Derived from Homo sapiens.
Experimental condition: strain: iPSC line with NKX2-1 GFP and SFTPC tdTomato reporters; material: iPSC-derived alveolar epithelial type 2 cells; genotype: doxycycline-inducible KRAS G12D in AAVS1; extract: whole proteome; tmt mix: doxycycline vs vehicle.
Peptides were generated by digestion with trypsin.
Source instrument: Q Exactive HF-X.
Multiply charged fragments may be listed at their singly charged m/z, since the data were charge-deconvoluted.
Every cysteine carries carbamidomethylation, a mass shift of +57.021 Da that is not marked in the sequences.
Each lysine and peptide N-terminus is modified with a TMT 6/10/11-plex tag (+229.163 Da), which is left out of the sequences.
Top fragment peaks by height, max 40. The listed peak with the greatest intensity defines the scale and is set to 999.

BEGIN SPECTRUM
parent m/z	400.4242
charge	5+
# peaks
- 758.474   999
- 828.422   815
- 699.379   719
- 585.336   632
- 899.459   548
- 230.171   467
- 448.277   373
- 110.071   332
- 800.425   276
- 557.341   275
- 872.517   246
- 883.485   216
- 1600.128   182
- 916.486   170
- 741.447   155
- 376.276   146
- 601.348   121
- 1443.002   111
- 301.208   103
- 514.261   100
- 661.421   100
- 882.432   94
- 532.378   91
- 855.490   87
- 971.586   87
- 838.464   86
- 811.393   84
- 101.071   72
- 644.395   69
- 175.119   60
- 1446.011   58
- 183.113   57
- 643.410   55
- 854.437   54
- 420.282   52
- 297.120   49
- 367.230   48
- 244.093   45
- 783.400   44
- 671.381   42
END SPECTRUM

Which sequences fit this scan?
AFHNEAQVNPERK (confidence 99%)

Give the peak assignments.
376.276: y(1); 532.378: y(2); 661.421: y(3); 758.474: y(4); 872.517: y(5); 971.586: y(6); 301.208: b(1); 448.277: b(2); 585.336: b(3); 699.379: b(4); 828.422: b(5); 899.459: b(6); 514.261: b(7)^2; 643.410: y(3)-18; 644.395: y(3)-17; 741.447: y(4)-17; 855.490: y(5)-17; 811.393: b(5)-17; 882.432: b(6)-17; 420.282: a(2); 557.341: a(3); 671.381: a(4); 800.425: a(5); 244.093: internal-NE; 101.071: Q immonium; 110.071: H immonium; 230.171: whole tag

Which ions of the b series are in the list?
b1, b2, b3, b4, b5, b6 and b7.

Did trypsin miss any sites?
Yes: after R12 (1 in all).